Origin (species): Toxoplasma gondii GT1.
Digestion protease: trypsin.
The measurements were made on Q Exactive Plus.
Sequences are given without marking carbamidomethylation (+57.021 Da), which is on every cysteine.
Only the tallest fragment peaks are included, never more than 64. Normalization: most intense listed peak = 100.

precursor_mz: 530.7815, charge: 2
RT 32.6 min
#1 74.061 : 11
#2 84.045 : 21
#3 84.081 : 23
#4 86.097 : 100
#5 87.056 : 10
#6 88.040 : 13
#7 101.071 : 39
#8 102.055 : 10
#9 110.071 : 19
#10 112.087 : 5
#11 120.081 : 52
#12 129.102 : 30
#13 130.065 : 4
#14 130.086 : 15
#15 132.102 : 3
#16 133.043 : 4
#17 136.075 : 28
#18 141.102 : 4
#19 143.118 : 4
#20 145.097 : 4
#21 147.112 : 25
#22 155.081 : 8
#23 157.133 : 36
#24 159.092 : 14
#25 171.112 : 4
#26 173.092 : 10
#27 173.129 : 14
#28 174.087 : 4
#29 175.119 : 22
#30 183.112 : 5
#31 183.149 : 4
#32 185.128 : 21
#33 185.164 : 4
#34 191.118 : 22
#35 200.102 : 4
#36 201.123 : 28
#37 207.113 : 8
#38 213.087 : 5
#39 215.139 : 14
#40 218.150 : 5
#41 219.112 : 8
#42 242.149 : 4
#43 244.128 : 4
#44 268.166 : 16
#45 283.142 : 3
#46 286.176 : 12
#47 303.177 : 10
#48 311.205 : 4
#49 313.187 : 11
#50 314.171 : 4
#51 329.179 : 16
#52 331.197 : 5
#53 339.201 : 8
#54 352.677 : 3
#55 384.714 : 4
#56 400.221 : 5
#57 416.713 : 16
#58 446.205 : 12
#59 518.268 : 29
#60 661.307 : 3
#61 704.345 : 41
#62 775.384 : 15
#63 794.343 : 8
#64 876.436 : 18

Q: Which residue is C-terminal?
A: R, arginine.

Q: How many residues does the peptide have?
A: Length: 10 residues.

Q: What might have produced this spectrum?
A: ALTAWTNAGR
Conf.: very strong

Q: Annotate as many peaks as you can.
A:
175.119	y1
303.177	y3
518.268	y5
704.345	y6
352.677	y6^2
775.384	y7
876.436	y8
185.128	b2
286.176	b3
268.166	b3-H2O
339.201	b4-H2O
157.133	a2
74.061	immonium T
86.097	immonium L/I
87.056	immonium N
112.087	immonium R-NH3
159.092	immonium W

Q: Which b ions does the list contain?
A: b2 and b3.